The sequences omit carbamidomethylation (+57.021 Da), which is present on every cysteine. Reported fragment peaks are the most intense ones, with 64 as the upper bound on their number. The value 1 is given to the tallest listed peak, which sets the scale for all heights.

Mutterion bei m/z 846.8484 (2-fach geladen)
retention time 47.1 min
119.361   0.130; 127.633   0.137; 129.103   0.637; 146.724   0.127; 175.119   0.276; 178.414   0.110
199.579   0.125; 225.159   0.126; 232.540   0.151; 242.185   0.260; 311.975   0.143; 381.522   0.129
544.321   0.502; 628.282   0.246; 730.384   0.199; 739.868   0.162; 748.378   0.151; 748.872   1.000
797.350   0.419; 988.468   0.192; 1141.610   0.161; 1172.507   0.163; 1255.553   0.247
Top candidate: KLT[Phospho]S[Phospho]DEEGEPSGKR 0.90
Elemental formula: C62H107N19O32P2
Monoisotopic mass: 1691.6805 Da
From protein: RNA polymerase-associated protein LEO1 (LEO1, Q8WVC0)
Position in protein: 627-640
Neutral mass: 1691.682 Da
Identified fragments: 544.321: y5; 175.119: y1; 242.185: b2; 730.384: y7; 988.468: y9; 1172.507: y11-H3PO4; 225.159: b2-NH3

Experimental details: Sample species: Homo sapiens. Recorded for this sample: health: multiple myeloma; strain: MM.1S; extract: phosphopeptide enrichment (Fe3+-IMAC). The sample was digested using trypsin. MS2 spectra: HCD, acquired on Q Exactive Plus.